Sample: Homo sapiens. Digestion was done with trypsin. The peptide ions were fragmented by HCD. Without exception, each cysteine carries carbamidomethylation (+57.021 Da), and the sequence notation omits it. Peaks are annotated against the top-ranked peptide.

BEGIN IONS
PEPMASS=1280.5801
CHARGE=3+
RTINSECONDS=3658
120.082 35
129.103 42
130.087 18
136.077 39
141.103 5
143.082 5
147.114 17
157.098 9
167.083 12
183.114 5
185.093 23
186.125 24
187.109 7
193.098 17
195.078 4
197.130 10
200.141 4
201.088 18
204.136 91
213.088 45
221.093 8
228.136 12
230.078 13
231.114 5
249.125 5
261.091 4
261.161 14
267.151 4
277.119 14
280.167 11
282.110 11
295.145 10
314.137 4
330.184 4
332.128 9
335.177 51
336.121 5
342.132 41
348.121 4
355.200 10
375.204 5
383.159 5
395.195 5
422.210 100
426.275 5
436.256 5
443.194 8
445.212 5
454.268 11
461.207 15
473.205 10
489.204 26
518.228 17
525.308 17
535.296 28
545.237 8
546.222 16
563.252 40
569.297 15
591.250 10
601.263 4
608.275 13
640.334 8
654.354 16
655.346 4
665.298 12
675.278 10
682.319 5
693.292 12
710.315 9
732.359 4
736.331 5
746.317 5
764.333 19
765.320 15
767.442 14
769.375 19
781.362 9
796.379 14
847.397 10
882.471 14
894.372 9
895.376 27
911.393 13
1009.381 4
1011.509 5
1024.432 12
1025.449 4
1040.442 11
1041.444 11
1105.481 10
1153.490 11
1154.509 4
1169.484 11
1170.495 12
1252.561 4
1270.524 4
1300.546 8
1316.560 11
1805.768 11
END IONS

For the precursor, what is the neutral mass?
Result 3838.718 Da; calc: (m/z − 1.00728) × 3.

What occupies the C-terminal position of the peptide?
Lysine (K).

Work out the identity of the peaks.
y4 at 422.210 | y2 at 204.136 | y3 at 335.177 | internal DP at 213.088 | y1-H2O at 129.103 | internal PDE at 342.132 | b5 at 563.252 | Imm-Y at 136.077 | Imm-F at 120.082 | y5 at 535.296 | b8-NH3 at 895.376 | internal MEID at 489.204 | y2-H2O at 186.125 | internal PS at 185.093 | b7-NH3 at 764.333 | y1-NH3 at 130.087 | internal AE at 201.088 | a2 at 193.098 | internal PSLGVA at 525.308 | y1 at 147.114 | b5-NH3 at 546.222 | internal LF at 261.161 | y7 at 796.379 | internal EF at 277.119 | y8 at 911.393 | internal DN at 230.078 | b6-NH3 at 693.292 | y6-NH3 at 665.298 | internal NL at 228.136 | internal PS-H2O at 167.083 | b9-NH3 at 1024.432 | y10 iso1 at 1170.495 | y10 at 1169.484 | b9 at 1041.444 | internal PSLGV at 454.268 | y9 at 1040.442 | y11 at 1316.560 | internal PSLG at 355.200 | internal FF at 295.145 | y8-CH4SO at 847.397 | b8-H2O at 894.372 | b6 at 710.315 | internal GV at 157.098 | b7 at 781.362 | internal AME at 332.128 | b5-H2O at 545.237 | b2 at 221.093 | y2-NH3 at 187.109 | b3 at 336.121 | internal AMEI at 445.212 | internal EF-CO at 249.125 | internal NLF at 375.204 | y6 at 682.319 | y11-CH4SO at 1252.561 | internal ME at 261.091 | internal NL-CO at 200.141 | internal FF-CO at 267.151 | b10 at 1154.509

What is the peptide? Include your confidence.
GYDNLFAMEIDPSLGVAELPDEFFEEDNM[Oxidation]LSMGK
Estimated confidence: near certain, 99%

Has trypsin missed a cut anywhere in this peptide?
There are none.

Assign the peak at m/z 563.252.
The peak at m/z 563.252 is assigned to b5, which represents the first 5 residues (GYDNL), charge 1+.

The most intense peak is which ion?
Ion: y4. m/z: 422.210. Corresponds to the last 4 residues (SMGK), charge 1+.

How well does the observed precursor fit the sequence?
m/z (calc) = 1280.5719; error = +6.4 ppm.